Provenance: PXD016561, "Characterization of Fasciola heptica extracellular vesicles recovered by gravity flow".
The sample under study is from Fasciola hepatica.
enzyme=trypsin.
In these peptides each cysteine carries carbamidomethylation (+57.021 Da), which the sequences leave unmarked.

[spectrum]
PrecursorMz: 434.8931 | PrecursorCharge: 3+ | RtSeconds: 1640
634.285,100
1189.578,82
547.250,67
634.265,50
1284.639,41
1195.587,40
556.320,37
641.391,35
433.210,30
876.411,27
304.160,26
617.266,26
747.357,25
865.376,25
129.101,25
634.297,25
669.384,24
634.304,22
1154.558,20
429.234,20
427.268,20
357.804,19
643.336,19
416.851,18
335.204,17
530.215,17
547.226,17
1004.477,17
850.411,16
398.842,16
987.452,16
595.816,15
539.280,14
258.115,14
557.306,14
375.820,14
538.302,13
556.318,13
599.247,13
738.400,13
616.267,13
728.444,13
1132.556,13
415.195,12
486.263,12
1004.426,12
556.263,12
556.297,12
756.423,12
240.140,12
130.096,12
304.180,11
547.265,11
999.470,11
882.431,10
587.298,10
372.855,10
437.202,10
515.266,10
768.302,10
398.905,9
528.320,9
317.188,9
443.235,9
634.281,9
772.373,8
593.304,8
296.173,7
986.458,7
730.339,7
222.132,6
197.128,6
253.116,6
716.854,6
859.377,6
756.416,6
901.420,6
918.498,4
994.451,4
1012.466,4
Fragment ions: y2 at 304.160, b6²⁺ at 335.204, y3-H2O at 415.195, b4 at 427.268, y3 at 433.210, y4-NH3 at 530.215, b5-H2O at 538.302, b5-NH3 at 539.280, y4 at 547.250, b10-NH3²⁺ at 556.263, b5 at 556.318, y5-H2O at 616.267, y5 at 634.281, b6 at 669.384, y6-NH3 at 730.339, b7-H2O at 738.400, y6 at 747.357, b7 at 756.423, y7-NH3 at 859.377, y7 at 876.411, y8-H2O at 986.458, y8-NH3 at 987.452, y8 at 1004.477, y9 at 1132.556, y10 at 1189.578
First choice: LGKQELSNEER, probability 99%
Mods: none; Elemental formula: C53H91N17O21; Bonds covered: 9 of 10; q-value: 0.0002; Order not fixed by the main ion series: E10-R11